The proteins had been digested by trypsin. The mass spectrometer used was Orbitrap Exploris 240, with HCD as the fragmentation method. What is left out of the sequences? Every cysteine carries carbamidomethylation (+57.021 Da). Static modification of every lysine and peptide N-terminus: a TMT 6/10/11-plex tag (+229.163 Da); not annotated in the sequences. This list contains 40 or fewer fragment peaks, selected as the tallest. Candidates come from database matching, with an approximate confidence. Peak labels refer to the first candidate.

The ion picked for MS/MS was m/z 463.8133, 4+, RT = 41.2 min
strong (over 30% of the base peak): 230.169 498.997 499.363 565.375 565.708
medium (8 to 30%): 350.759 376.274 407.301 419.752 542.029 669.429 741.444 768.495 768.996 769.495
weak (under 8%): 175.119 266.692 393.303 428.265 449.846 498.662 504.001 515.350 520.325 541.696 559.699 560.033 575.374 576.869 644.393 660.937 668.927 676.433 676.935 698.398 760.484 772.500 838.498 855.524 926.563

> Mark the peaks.
y1 +K = 376.274, y2++ +R = 266.692, y5 +PPE = 855.524, y5++ = 428.265, y6 +A = 926.563, y7++ +I = 520.325, y8++ +I = 576.869, y9+++ +K = 504.001, b2++ +IK = 350.759, b3++ +I = 407.301, b5++ +IA = 499.363, b8++ +PPE = 660.937, y2-NH3 = 515.350, y3-NH3 = 644.393, y4-NH3 = 741.444, y5-NH3 = 838.498, y5-NH3++ = 419.752, whole tag = 230.169

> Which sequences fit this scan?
{"IKIIAPPERK": "99%"}

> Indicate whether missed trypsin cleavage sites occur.
The enzyme failed to cut after K2 and R9, giving a count of 2.

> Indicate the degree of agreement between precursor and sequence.
theoretical_mz=463.8142; error=-2.0 ppm.

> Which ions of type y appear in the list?
y1, y2, y5, y6, y7, y8 and y9.

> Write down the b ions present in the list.
b2, b3, b5 and b8.